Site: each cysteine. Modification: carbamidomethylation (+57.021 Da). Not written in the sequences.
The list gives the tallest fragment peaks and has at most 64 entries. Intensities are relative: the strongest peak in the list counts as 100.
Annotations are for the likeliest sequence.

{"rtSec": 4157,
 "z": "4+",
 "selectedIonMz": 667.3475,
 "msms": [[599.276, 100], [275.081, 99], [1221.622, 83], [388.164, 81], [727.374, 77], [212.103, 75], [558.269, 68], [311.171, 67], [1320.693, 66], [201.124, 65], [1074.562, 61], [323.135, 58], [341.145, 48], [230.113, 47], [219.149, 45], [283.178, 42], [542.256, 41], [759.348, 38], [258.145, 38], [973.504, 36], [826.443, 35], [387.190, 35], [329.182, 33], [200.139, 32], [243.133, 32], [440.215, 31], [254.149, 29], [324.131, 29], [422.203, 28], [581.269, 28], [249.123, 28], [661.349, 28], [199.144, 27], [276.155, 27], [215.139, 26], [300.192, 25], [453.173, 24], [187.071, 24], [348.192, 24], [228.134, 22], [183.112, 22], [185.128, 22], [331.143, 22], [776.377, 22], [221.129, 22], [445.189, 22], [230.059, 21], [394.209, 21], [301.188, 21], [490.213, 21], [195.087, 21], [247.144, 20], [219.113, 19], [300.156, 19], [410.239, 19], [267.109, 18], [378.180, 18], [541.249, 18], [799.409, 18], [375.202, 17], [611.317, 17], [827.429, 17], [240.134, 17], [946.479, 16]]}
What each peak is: 212.103 [int. GAT-H2O], 230.113 [int. GAT], 243.133 [y6+++], 258.145 [y2-H2O], 276.155 [y2], 300.156 [int. LEG], 300.192 [int. TVV], 324.131 [int. GHE], 329.182 [int. GATV], 331.143 [b3], 348.192 [int. VFT], 375.202 [int. NLF], 387.190 [y3-H2O], 388.164 [int. CNL], 445.189 [b4], 453.173 [int. GHEE], 541.249 [b5-NH3], 542.256 [y4], 558.269 [b5], 581.269 [y5-H2O], 599.276 [y5], 611.317 [y10++], 727.374 [y6], 759.348 [b7-NH3], 776.377 [b7], 826.443 [y7], 973.504 [y8], 1074.562 [y9], 1221.622 [y10], 1320.693 [y11]
Peptide call: AVCNLFALEGATVVFTFVKGHEEK
Match probability: 99%
Alternative assignments: none
PTMs: only the fixed ones; Chemical formula: C122H188N30O35S; Monoisotopic mass: 2665.3574 Da; Intensity explained: 55%; Bond coverage: 13 of 23; Neutral mass: 2665.361 Da; Order not shown by the fragments: A1-C3, F6-A7, L8-V13, H21-E22, E23-K24

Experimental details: Digestion: trypsin. The fragmentation method was HCD.